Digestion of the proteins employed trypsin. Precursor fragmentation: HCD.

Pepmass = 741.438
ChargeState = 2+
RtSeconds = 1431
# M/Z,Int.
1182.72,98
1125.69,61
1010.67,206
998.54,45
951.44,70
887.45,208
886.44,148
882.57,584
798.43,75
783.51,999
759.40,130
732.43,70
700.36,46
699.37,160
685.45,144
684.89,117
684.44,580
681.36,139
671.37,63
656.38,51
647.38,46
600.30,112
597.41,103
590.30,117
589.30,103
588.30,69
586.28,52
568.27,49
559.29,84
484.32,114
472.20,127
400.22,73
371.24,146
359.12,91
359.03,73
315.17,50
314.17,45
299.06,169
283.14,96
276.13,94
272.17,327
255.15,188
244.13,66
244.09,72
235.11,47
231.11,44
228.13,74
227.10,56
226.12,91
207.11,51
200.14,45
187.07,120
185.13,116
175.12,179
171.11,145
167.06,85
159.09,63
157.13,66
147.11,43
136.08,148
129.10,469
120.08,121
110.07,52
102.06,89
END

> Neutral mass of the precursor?
With 1.00728 as the proton mass, (m/z − 1.00728) × 2 = 1480.861 Da.

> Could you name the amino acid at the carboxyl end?
Arginine, written R.

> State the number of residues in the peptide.
Length: 14 residues.

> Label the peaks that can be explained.
175.12 -> y1, 272.17 -> y2, 371.24 -> y3, 484.32 -> y4, 597.41 -> y5, 684.44 -> y6, 783.51 -> y7, 882.57 -> y8, 1010.67 -> y9, 1125.69 -> y10, 1182.72 -> y11, 656.38 -> y12++, 684.89 -> y13++, 171.11 -> b2, 472.20 -> b5, 600.30 -> b6, 699.37 -> b7, 798.43 -> b8, 998.54 -> b10, 255.15 -> y2-NH3, 647.38 -> y12-H2O++, 681.36 -> b7-H2O, 671.37 -> a7, 732.43 -> p-H2O++, 187.07 -> GE internal, 244.09 -> GEG internal, 244.13 -> DK internal, 359.12 -> GEGD internal, 400.22 -> GDKV internal, 102.06 -> Imm-E

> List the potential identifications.
LGEGDKVVSLIVPR - 99%

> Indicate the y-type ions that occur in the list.
y1, y2, y3, y4, y5, y6, y7, y8, y9, y10, y11, y12 and y13.

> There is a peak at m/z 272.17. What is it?
That peak, m/z 272.17, is y2: the last 2 residues (PR), charge 1+.

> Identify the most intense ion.
The ion observed at m/z 783.51 is y7. It represents the last 7 residues (VSLIVPR), charge 1+.

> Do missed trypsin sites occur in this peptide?
Count: 1. Location: after K6.